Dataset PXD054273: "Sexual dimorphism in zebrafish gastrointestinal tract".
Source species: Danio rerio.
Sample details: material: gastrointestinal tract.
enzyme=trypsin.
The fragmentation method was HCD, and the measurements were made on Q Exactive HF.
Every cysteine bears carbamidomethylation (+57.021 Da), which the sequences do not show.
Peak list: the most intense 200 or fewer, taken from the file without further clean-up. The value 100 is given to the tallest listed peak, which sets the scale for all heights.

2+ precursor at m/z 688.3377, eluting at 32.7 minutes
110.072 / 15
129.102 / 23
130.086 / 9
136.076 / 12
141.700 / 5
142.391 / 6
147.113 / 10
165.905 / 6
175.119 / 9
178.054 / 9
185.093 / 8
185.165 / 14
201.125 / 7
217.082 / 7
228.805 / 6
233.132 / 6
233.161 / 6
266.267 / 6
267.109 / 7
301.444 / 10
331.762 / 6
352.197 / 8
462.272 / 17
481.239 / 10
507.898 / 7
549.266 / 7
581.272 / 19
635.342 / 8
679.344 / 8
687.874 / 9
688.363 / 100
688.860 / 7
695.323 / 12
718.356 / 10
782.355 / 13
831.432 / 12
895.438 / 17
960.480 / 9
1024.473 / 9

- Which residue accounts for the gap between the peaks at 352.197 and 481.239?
  They sit 129.042 apart, and that matches glutamate (E) (residue mass 129.043).

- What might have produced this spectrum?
  - LTHELSFPEM[+15.9949]R, near certain, 99%

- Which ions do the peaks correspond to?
  y9^2	581.272
y7	895.438
immonium H	110.072
y6	782.355
y7-CH4SO	831.432
y5	695.323
y6-CH4SO	718.356
b4	481.239
y8	1024.473
y1	175.119
y8-CH4SO	960.480
b3	352.197
prec-H2O^2	679.344

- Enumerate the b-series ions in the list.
  b3 and b4.

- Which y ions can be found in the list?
  y1, y5, y6, y7, y8 and y9.

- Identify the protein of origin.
  Cytochrome c oxidase subunit 4 (cox4i1l, F1R6I1), residues 89 to 99.

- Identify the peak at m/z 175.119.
  The peak at m/z 175.119 is assigned to y1, which represents the last residue (R), charge 1+.